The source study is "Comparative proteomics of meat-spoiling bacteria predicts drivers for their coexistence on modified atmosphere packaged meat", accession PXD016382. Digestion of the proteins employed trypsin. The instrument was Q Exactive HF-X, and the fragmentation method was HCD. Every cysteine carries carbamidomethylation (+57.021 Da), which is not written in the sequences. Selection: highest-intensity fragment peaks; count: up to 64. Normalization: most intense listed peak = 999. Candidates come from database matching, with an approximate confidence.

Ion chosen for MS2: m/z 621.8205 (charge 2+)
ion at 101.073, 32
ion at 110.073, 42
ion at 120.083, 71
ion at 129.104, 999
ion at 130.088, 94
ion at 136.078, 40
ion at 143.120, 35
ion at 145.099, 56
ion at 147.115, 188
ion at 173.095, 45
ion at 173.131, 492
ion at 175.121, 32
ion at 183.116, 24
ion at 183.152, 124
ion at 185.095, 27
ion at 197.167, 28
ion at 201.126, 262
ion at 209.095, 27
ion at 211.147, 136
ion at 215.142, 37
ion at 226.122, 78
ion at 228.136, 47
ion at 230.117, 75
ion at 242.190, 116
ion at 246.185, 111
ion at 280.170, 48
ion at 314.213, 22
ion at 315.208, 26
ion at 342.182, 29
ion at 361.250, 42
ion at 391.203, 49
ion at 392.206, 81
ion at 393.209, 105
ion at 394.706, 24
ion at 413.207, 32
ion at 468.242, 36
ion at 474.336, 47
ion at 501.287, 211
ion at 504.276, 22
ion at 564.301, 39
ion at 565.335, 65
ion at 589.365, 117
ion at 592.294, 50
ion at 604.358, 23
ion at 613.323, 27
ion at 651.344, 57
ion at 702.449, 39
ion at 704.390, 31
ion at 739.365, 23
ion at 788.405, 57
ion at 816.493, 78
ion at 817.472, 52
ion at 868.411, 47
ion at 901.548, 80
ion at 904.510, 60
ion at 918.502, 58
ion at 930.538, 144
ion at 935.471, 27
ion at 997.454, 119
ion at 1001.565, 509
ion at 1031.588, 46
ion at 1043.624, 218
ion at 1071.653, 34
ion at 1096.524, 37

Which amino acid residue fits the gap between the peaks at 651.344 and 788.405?
Taking the difference yields 137.061, in agreement with histidine (H), residue mass 137.059.

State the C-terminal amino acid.
Lysine, K.

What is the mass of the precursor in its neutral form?
(m/z − 1.00728) × 2 = 1241.626 Da.

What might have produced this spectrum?
[Gln->pyro-Glu]-QPVFHFEEVK
Certainty: 0.99

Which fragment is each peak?
101.073 is Imm-Q, 110.073 is Imm-H, 120.083 is Imm-F, 129.104 is y1-H2O, 130.088 is y1-NH3, 147.115 is y1, 209.095 is b2, 246.185 is y2, 280.170 is a3, 394.706 is y6^2, 468.242 is y7^2, 504.276 is y4, 564.301 is a5, 592.294 is b5, 651.344 is y5, 739.365 is b6, 788.405 is y6, 868.411 is b7, 935.471 is y7, 997.454 is b8, 1096.524 is b9

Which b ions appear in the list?
b2, b5, b6, b7, b8 and b9.

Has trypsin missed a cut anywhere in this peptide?
None were missed.

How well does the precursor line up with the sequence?
Computed m/z 621.8113, giving +14.8 ppm error.

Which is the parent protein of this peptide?
Alpha-acetolactate decarboxylase (budA, A0A1D2KW41, Brochothrix thermosphacta), residues 149 to 158.